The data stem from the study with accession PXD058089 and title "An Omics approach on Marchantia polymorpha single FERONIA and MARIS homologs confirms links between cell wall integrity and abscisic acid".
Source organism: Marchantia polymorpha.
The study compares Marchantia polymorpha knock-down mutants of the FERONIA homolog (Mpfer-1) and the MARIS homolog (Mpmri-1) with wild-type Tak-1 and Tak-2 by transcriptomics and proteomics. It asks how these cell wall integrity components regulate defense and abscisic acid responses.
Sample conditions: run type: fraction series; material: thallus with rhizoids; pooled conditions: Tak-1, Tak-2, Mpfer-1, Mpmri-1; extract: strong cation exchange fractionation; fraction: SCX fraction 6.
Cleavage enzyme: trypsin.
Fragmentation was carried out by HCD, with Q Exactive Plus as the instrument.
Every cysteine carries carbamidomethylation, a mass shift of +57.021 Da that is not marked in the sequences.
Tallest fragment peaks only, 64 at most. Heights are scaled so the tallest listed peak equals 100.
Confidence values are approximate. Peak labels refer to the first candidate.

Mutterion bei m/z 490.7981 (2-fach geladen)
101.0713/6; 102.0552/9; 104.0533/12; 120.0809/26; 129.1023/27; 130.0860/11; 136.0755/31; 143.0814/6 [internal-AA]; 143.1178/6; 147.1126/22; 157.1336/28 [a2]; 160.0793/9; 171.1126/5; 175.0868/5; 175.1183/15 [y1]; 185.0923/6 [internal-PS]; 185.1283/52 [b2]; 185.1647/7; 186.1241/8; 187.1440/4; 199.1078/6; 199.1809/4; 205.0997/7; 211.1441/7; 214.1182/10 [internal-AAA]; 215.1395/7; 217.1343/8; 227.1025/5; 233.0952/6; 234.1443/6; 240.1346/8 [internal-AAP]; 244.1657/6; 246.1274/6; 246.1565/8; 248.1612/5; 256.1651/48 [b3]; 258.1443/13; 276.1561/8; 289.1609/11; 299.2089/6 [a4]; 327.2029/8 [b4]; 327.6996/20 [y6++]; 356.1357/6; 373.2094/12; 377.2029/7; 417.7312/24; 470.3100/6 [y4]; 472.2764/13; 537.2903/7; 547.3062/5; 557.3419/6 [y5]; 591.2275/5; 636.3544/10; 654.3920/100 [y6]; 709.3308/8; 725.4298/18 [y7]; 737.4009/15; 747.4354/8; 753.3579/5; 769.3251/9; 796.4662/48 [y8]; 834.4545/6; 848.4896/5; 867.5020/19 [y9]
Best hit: IAAAPSPVVR
Estimated confidence: secure
PTMs: none; Monoisotopic mass: 979.5815 Da; Matched intensity: 48%; Bonds covered: 7 of 9; Protein: AAA+ ATPase domain-containing protein (AXG93_312s1050, A0A176W931); Position in protein: 607-616; Protein's organism: Marchantia polymorpha; Neutral mass: 979.582 Da; Order taken from the database: P7-V9